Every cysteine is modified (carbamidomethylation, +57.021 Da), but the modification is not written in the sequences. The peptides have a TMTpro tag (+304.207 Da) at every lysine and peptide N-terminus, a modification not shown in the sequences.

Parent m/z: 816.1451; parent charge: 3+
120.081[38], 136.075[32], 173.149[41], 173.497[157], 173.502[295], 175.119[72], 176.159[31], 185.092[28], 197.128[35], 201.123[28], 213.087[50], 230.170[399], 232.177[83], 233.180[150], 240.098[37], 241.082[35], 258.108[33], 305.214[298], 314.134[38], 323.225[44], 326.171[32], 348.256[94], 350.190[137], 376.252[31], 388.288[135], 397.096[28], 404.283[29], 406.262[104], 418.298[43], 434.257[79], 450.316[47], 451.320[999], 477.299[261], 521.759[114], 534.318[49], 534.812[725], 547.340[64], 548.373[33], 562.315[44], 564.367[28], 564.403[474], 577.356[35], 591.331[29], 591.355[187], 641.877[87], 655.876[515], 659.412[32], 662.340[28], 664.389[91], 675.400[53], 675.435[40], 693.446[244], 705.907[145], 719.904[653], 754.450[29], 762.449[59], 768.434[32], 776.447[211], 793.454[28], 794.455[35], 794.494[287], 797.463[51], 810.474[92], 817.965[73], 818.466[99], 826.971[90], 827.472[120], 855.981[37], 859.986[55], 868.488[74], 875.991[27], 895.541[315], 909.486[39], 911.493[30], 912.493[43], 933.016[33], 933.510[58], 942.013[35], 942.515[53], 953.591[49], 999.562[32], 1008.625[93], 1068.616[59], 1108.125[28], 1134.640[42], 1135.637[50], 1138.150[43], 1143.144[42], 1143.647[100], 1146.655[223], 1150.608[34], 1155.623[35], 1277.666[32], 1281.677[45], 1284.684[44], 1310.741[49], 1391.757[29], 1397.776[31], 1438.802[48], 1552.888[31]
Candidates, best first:
- TKDDLEQLTTEIK | very strong
Calculated mass: 2445.4148 Da
Matched intensity: 60%
Precursor neutral mass: 2445.413 Da
Peak annotations: 240.098 [internal-EQ-H2O], 258.108 [internal-EQ], 305.214 [whole tag], 406.262 [b1], 451.320 [y1], 477.299 [b3++], 534.812 [b4++], 564.403 [y2], 591.355 [b5++], 655.876 [b6++], 675.435 [y3-H2O], 693.446 [y3], 719.904 [b7++], 776.447 [b8++], 794.494 [y4], 810.474 [p-NH3+++], 817.965 [b9-H2O++], 818.466 [b9-H2O++ iso1], 826.971 [b9++], 827.472 [b9++ iso1], 868.488 [b10-H2O++], 895.541 [y5], 933.016 [b11-H2O++], 933.510 [b11-NH3++], 942.013 [b11++], 942.515 [b11++ iso1], 953.591 [b3], 1008.625 [y6], 1068.616 [b4], 1310.741 [b6], 1438.802 [b7]

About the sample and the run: Sample species: Rattus norvegicus. Recorded for this sample: material: whole brain. The peptides result from digestion with trypsin. Instrument: Orbitrap Fusion, HCD.